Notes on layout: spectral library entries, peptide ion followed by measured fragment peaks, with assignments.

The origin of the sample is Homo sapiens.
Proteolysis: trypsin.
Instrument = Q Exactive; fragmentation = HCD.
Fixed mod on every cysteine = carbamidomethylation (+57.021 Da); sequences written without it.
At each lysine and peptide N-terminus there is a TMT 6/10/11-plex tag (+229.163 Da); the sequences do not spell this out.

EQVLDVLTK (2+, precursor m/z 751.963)
1. 120.081 : 1160
2. 136.076 : 368
3. 175.119 : 739
4. 175.157 : 207
5. 176.160 : 769
6. 186.153 : 278
7. 188.160 : 1026
8. 230.170 : 9999 "intact tag"
9. 248.181 : 3411
10. 317.202 : 227
11. 320.195 : 232
12. 328.186 : 332 "internal-VLD"
13. 330.271 : 249
14. 331.218 : 1613 "a1"
15. 345.197 : 338
16. 359.213 : 3840 "b1"
17. 361.734 : 728
18. 365.240 : 326
19. 375.731 : 298
20. 376.238 : 222
21. 376.276 : 4631 "y1"
22. 418.276 : 279
23. 432.275 : 380
24. 456.247 : 250 "internal-QVLD"
25. 456.338 : 204
26. 459.277 : 1306 "a2"
27. 475.345 : 211
28. 477.324 : 3020 "y2"
29. 483.257 : 324
30. 487.272 : 5392 "b2"
31. 487.306 : 291
32. 488.816 : 686
33. 490.320 : 735
34. 539.341 : 203
35. 545.278 : 1378
36. 558.345 : 1701 "a3"
37. 560.843 : 722
38. 576.393 : 258
39. 586.341 : 3370 "b3"
40. 590.408 : 2070 "y3"
41. 639.878 : 322
42. 658.364 : 770
43. 689.477 : 3701 "y4"
44. 699.422 : 1299 "b4"
45. 728.964 : 235
46. 742.461 : 260
47. 742.959 : 290 "precursor-H2O^2"
48. 769.918 : 259
49. 804.506 : 1540 "y5"
50. 814.451 : 8390 "b5"
51. 913.520 : 2978 "b6"
52. 917.591 : 1609 "y6"
53. 976.631 : 210
54. 1016.659 : 821 "y7"
55. 1026.608 : 1001 "b7"
56. 1071.416 : 220
57. 1127.657 : 239 "b8"
58. 1144.707 : 320 "y8"
59. 1273.759 : 326
60. 1274.758 : 337
61. 1344.802 : 756
62. 1345.795 : 3627
63. 1347.780 : 379
64. 1348.806 : 378
P(correct): 0.99

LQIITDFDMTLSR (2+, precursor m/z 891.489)
1. 120.081 : 1042 "imm. F"
2. 136.076 : 1417
3. 141.062 : 370
4. 143.356 : 400
5. 145.678 : 350
6. 152.305 : 392
7. 157.798 : 390
8. 170.958 : 397
9. 174.425 : 441
10. 175.119 : 2162 "y1"
11. 181.172 : 470
12. 189.949 : 402
13. 190.544 : 410
14. 193.299 : 460
15. 204.412 : 411
16. 215.139 : 589 "internal-IT"
17. 229.167 : 843
18. 230.170 : 9999 "intact tag"
19. 242.085 : 476
20. 245.124 : 1065 "y2-NH3"
21. 248.180 : 676
22. 256.094 : 549
23. 268.393 : 460
24. 276.527 : 543
25. 293.740 : 504
26. 304.531 : 555
27. 315.260 : 2744 "a1"
28. 343.254 : 3669 "b1"
29. 352.703 : 597
30. 361.378 : 505
31. 376.274 : 1957
32. 389.204 : 505
33. 396.047 : 721
34. 401.147 : 558
35. 471.312 : 5947 "b2"
36. 556.404 : 841 "a3"
37. 584.396 : 3527 "b3"
38. 607.323 : 7045 "y5"
39. 607.365 : 935
40. 647.302 : 644
41. 697.482 : 964 "b4"
42. 869.418 : 3984 "y7"
43. 913.558 : 899 "b6"
44. 1035.474 : 803
45. 1085.491 : 2361 "y9"
46. 1175.651 : 3093 "b8"
47. 1198.576 : 1094 "y10"
48. 1311.657 : 2075 "y11"
49. 1431.709 : 890
50. 1623.842 : 1352
51. 1627.867 : 1938
P(correct): 0.99

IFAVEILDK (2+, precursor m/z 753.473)
1. 120.081 : 324 "imm. F"
2. 136.076 : 631
3. 159.092 : 152
4. 173.150 : 185
5. 175.119 : 133
6. 176.160 : 398
7. 186.152 : 207
8. 188.160 : 272
9. 200.103 : 136
10. 201.123 : 132
11. 202.243 : 133
12. 212.104 : 134
13. 219.112 : 164 "internal-FA"
14. 227.041 : 122
15. 229.167 : 182
16. 230.170 : 9999 "intact tag"
17. 232.215 : 149
18. 235.592 : 124
19. 240.688 : 133
20. 248.181 : 859
21. 269.727 : 130
22. 290.281 : 150
23. 290.485 : 135
24. 315.259 : 2500 "a1"
25. 318.181 : 229 "internal-FAV"
26. 342.250 : 207
27. 343.255 : 3818 "b1"
28. 346.968 : 168
29. 375.273 : 238
30. 376.276 : 7143 "y1"
31. 376.300 : 186
32. 394.876 : 149
33. 433.297 : 184
34. 447.223 : 363 "internal-FAVE"
35. 462.328 : 225 "a2"
36. 462.917 : 192
37. 490.323 : 2756 "b2"
38. 491.300 : 1196 "y2"
39. 492.311 : 184
40. 531.282 : 192
41. 533.365 : 651 "a3"
42. 561.361 : 3735 "b3"
43. 604.388 : 1791 "y3"
44. 660.428 : 1722 "b4"
45. 717.475 : 1147 "y4"
46. 761.477 : 199 "a5"
47. 789.472 : 3747 "b5"
48. 846.513 : 1065 "y5"
49. 854.298 : 210
50. 857.099 : 200
51. 858.945 : 186
52. 867.245 : 192
53. 902.555 : 1520 "b6"
54. 945.582 : 756 "y6"
55. 1004.608 : 207
56. 1015.638 : 315 "b7"
57. 1016.618 : 718 "y7"
58. 1130.665 : 1110 "b8"
59. 1154.697 : 205
60. 1163.690 : 1784 "y8"
61. 1347.805 : 338
62. 1348.809 : 833
63. 1350.820 : 312
64. 1351.823 : 1163
P(correct): 0.99